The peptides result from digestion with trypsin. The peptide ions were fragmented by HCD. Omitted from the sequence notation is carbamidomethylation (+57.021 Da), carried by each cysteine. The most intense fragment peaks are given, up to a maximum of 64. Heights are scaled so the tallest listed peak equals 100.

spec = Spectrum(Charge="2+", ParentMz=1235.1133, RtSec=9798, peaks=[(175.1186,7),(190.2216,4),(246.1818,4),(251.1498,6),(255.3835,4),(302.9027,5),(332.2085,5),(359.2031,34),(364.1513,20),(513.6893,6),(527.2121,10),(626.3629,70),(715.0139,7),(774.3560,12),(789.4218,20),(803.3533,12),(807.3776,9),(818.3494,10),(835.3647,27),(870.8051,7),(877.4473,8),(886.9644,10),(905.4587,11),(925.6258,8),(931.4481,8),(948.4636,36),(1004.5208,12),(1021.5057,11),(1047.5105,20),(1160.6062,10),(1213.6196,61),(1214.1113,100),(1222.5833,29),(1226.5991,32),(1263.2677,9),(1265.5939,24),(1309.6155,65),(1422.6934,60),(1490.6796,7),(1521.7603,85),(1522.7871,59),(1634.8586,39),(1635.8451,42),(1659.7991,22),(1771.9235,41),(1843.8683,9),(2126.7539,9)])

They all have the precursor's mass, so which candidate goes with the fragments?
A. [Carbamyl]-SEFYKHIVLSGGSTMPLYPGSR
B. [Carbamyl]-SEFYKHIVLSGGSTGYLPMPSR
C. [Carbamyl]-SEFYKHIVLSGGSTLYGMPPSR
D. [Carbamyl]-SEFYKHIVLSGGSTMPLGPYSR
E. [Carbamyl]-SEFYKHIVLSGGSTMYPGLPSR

Pick E, [Carbamyl]-SEFYKHIVLSGGSTMYPGLPSR. Count of matched b and y ions: 13 for A, 13 for B, 14 for C, 13 for D and 16 for E.

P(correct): 0.90
Other possibilities: SEFYK[Carbamyl]HIVLSGGSTMYPGLPSR [0.05]
Ion assignments (first sequence): {"y15": 1521.7603, "y6": 626.3629, "y13": 1309.6155, "y14": 1422.6934, "y17": 1771.9235, "y16": 1634.8586, "b7": 948.4636, "y3": 359.2031, "parent-NH3++": 1226.5991, "y12": 1222.5833, "b6": 835.3647, "b8": 1047.5105, "y7": 789.4218, "y9": 1021.5057, "b6-NH3": 818.3494, "b9": 1160.6062, "a6": 807.3776, "b16": 1843.8683, "b7-NH3": 931.4481, "y17-H2O++": 877.4473, "y1": 175.1186, "HI internal": 251.1498}